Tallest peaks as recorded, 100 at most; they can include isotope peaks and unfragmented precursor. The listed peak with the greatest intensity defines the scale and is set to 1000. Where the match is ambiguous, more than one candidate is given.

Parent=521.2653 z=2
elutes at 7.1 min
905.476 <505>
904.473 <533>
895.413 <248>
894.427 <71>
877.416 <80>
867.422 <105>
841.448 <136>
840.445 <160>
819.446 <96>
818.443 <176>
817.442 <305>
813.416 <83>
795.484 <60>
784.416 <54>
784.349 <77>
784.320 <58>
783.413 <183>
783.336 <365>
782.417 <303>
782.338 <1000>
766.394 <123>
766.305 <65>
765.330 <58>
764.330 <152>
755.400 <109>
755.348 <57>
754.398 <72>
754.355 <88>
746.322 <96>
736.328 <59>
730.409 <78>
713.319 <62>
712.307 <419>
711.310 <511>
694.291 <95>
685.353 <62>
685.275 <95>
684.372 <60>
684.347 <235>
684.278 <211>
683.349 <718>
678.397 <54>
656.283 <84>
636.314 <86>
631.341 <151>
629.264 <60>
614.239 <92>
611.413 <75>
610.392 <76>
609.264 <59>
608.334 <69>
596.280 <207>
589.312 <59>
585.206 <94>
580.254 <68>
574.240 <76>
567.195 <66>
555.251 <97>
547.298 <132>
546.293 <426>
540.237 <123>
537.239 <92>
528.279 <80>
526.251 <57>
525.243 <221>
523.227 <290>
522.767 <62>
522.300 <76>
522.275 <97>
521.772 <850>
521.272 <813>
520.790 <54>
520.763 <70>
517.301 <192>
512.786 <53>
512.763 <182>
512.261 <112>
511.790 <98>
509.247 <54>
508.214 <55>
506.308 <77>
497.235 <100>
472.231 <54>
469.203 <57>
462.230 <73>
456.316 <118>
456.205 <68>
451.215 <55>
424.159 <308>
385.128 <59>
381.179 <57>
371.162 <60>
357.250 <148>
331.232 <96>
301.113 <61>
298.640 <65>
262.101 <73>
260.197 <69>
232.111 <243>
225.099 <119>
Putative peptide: HSSVNADALK (fairly high, 90%)
PTMs: none
Molecular formula: C43H72N14O16
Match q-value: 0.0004
Observed mass: 1040.516 Da
Peak annotations: y2 at 260.20; y3 at 331.23; y5 at 517.30; y6 at 631.34; y7 at 730.41; y8 at 817.44; y9 at 904.47; b2 at 225.10; b5 at 525.24; b6 at 596.28; b6++ at 298.64; b7 at 711.31; b8 at 782.34; b9 at 895.41; b5-NH3 at 508.21; b7-NH3 at 694.29; b8-H2O at 764.33; b9-H2O at 877.42; parent-H2O++ at 512.26; parent-NH3++ at 512.76; parent++ at 521.27; int(NAD) at 301.11; parent++ iso1 at 521.77; parent++ iso2 at 522.28; b7 iso1 at 712.31; b8-H2O iso1 at 765.33; b8 iso1 at 783.34; y8 iso1 at 818.44; y8 iso2 at 819.45; y9 iso1 at 905.48

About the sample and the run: organism=Adineta vaga. The sample: material: whole animal soluble protein extract. Proteolysis was carried out with trypsin. MS used: timsTOF Pro.